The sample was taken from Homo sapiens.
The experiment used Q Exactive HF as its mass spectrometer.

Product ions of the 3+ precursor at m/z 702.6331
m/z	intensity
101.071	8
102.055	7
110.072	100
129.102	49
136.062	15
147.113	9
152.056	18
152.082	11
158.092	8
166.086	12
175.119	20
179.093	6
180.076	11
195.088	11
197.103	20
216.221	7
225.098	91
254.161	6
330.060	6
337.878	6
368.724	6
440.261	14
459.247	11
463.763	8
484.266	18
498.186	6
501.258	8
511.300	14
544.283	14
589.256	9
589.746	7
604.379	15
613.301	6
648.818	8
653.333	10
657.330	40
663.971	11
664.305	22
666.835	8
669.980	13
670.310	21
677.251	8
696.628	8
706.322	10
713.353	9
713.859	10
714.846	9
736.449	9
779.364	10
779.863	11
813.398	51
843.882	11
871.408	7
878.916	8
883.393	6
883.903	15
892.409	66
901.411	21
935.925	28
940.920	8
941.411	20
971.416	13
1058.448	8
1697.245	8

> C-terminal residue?
Arginine, R.

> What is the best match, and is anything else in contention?
HSPEEDFRQS(+79.97)PQEHFR (prob. 99%)

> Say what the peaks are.
mz,ion
175.119,y1 +R
459.247,y3 +HF
813.398,y6 +PQE
706.322,y10²⁺
941.411,y14²⁺
225.098,b2 +HS
158.092,y1-NH3
657.330,y10-H3PO4²⁺
714.846,y11-H3PO4²⁺
779.364,y12-H3PO4²⁺
892.409,y14-H3PO4²⁺
935.925,y15-H3PO4²⁺
677.251,b6-H2O
843.882,b14-H3PO4²⁺
197.103,a2
669.980,precursor-H3PO4³⁺
696.628,precursor-H2O³⁺
101.071,Q immonium
102.055,E immonium
110.072,H immonium
670.310,precursor-H3PO4³⁺ isotope
779.863,y12-H3PO4²⁺ isotope

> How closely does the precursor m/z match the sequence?
Theoretical m/z 702.6324; mass error +1.1 ppm.